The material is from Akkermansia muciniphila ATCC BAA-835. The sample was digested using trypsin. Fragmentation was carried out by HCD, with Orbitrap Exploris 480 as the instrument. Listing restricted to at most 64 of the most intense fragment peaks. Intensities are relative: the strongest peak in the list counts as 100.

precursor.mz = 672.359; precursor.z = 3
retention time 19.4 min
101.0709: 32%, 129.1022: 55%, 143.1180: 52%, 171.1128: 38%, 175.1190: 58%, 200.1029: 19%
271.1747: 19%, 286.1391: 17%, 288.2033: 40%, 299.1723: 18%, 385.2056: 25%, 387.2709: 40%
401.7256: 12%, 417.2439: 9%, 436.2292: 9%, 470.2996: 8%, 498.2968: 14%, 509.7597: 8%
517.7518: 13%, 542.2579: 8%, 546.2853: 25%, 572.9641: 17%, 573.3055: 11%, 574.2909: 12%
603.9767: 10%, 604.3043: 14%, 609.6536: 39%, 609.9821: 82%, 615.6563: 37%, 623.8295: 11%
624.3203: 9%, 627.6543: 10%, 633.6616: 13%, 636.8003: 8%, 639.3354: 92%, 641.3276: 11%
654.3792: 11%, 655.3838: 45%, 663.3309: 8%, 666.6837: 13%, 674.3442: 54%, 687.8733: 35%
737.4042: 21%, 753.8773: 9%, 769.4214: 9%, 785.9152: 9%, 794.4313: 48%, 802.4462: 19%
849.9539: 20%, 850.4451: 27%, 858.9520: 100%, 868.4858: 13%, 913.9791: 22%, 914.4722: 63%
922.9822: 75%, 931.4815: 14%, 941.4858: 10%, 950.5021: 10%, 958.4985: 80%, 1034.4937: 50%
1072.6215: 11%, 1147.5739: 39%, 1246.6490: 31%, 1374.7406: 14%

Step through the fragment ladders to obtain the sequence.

Precursor: m/z 672.359; charge: 3+; neutral mass: 2014.055 Da.

Beginning at water plus a proton (19.018), read the y ions from the C-terminus:
y1 175.1190: +156.1012 = R
y2 288.2033: +113.0843 = L/I
y3 417.2439: +129.0406 = E
y4 546.2853: +129.0414 = E
y5 674.3442: +128.0589 = Q
y6 802.4462: +128.1020 = K
y7 931.4815: +129.0353 = E
y8 1034.4937: +103.0122 = C
y9 1147.5739: +113.0802 = L/I
y10 1246.6490: +99.0751 = V
y11 1374.7406: +128.0916 = K
Subtract the last y ion from the whole peptide (MH+): 640.32 = unidentified residues

b ladder, starting at 1.007 for a proton, read from the N-terminus:
b2 171.1128: +170.1055 = a gap that fits A + V, or G + L/I (order open)
b3 299.1723: +128.0595 = Q
b5 542.2579: +243.0856 = a gap that fits D + Q, or E + N, or G + W (order open)
b6 641.3276: +99.0697 = V
b7 769.4214: +128.0938 = K
b8 868.4858: +99.0644 = V

Sequence with mass gaps: [170.1055]Q[243.0856]VKVLCEKQEELR. L = Leu or Ile.

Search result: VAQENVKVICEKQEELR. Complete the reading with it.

Gap 170.1055 -> VA (170.106)
Gap 243.0856 -> EN (243.086)
The whole peptide comes to 2014.052 Da, against 2014.055 measured.

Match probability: 99%
Marked peaks: immonium Q = 101.0709, a2 = 143.1180, b2 = 171.1128, y1 = 175.1190, int(AQ) = 200.1029, a3 = 271.1747, y2 = 288.2033, b3 = 299.1723, y6^2+ = 401.7256, y3 = 417.2439, y8^2+ = 517.7518, b5 = 542.2579, y4 = 546.2853, y9^2+ = 574.2909, y15^3+ = 615.6563, y10^2+ = 623.8295, y16^3+ = 639.3354, b6 = 641.3276, prec-17^3+ = 666.6837, y5 = 674.3442, y11^2+ = 687.8733, y12^2+ = 737.4042, b7 = 769.4214, y13-17^2+ = 785.9152, y13^2+ = 794.4313, y6 = 802.4462, y14-18^2+ = 849.9539, y14-17^2+ = 850.4451, y14^2+ = 858.9520, b8 = 868.4858, y15-18^2+ = 913.9791, y7-17 = 914.4722, y15^2+ = 922.9822, y7 = 931.4815, y16^2+ = 958.4985, y8 = 1034.4937, y9 = 1147.5739, y10 = 1246.6490, y11 = 1374.7406